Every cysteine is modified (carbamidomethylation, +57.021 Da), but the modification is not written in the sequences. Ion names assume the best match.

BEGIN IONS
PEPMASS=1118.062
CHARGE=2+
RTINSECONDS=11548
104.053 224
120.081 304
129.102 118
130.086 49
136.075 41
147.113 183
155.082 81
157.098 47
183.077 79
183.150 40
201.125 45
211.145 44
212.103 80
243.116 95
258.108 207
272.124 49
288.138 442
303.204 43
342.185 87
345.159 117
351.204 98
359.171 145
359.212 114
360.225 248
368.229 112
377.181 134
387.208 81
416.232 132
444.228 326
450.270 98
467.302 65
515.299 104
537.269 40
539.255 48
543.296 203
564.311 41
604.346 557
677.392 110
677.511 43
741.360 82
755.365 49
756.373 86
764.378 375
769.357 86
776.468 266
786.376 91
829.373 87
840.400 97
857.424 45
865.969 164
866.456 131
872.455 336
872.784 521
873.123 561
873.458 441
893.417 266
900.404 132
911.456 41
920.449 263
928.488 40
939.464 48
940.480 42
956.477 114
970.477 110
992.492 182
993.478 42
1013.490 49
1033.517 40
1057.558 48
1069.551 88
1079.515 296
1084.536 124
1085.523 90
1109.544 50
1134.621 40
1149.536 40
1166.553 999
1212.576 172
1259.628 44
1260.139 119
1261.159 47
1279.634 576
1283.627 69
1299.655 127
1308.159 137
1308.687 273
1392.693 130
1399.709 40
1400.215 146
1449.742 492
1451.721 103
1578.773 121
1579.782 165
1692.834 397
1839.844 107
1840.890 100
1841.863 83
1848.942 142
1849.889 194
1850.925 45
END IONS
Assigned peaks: y1 (147.113) | y3 (303.204) | y4 (360.225) | y6 (604.346) | y7 (764.378) | y8 (893.417) | y9 (992.492) | y10 (1079.515) | y11 (1166.553) | y12 (1279.634) | y14 (1449.742) | y15 (1578.773) | y16 (1692.834) | y18 (1848.942) | b2 (157.098) | b3 (288.138) | b4 (387.208) | b5 (444.228) | b6 (543.296) | b8 (786.376) | b10 (956.477) | y1-NH3 (130.086) | y11-NH3 (1149.536) | b8-NH3 (769.357) | b10-NH3 (939.464) | a2 (129.102) | a4 (359.212) | a5 (416.232) | a6 (515.299) | a10 (928.488) | precursor-NH3^2+ (1109.544) | internal IS (201.125) | internal GMVG (345.159) | internal PFGG (359.171) | M immonium (104.053) | F immonium (120.081) | y15 isotope (1579.782)
Interpretation: VGMVGVNEGLISSVECPFGGVK, 99%
Modified residues: only the fixed ones; Protein match: Succinate-semialdehyde dehydrogenase, mitochondrial (ALDH5A1, P51649); Taxon: Homo sapiens; Measured neutral mass: 2234.109 Da; Residues whose order the peaks leave open: V1-G2, G9-L10, P17-F18, G20-V21

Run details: The sample under study is from Homo sapiens. Recorded for this sample: method: Q Exactive, LC-MS/MS. Fragment ions were generated by HCD.